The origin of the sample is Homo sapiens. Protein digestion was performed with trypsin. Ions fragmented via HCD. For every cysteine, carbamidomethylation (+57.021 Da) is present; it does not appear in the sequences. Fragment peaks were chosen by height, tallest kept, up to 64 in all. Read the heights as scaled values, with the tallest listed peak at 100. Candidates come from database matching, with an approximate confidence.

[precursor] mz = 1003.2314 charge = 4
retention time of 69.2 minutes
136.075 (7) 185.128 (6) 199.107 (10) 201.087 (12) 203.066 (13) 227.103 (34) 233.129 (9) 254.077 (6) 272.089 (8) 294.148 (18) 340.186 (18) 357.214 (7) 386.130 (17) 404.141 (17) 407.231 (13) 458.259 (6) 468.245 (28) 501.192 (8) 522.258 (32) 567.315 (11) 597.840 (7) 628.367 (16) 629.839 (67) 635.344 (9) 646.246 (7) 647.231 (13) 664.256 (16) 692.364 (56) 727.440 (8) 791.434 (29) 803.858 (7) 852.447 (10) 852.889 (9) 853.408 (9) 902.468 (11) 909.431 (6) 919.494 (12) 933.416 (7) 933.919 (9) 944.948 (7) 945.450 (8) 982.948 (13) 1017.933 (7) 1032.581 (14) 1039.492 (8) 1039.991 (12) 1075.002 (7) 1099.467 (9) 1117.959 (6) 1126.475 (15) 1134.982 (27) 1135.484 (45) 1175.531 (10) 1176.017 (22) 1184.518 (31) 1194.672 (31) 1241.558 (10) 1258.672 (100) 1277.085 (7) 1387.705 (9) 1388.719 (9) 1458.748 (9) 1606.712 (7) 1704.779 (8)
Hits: {"DSSNPYPNFNFNISHQGDYAVLAAEPELQVGIDIM[Oxidation]K": "99%"}
Molecular formula: C178H265N45O59S
Calculated monoisotopic mass: 4008.8840 Da
Share of listed intensity explained: 80%
Source protein: L-aminoadipate-semialdehyde dehydrogenase-phosphopantetheinyl transferase (AASDHPPT, Q9NRN7)
Protein positions: 97-132
Protein's organism: Homo sapiens
Annotated peaks: 136.075 Y immonium, 185.128 internal LA, 199.107 internal EP-CO, 201.087 internal AE, 203.066 b2, 227.103 internal EP, 272.089 b3-H2O, 294.148 y2, 340.186 internal PEL, 386.130 b4-H2O, 404.141 b4, 407.231 y3, 458.259 y4-CH4SO, 468.245 internal PELQ, 501.192 b5, 522.258 y4, 567.315 internal PELQV, 597.840 y11-CH4SO++, 628.367 y6-CH4SO, 629.839 y11++, 635.344 y5, 646.246 b6-H2O, 647.231 b6-NH3, 664.256 b6, 692.364 y6, 727.440 y7-CH4SO, 791.434 y7, 902.468 y8-NH3, 919.494 y8, 1017.933 b18++, 1032.581 y9, 1099.467 b19++, 1126.475 b20-NH3++, 1134.982 b20++, 1135.484 b20++ isotope, 1184.518 b21++, 1194.672 y11-CH4SO, 1258.672 y11, 1387.705 y12, 1388.719 y12 isotope, 1458.748 y13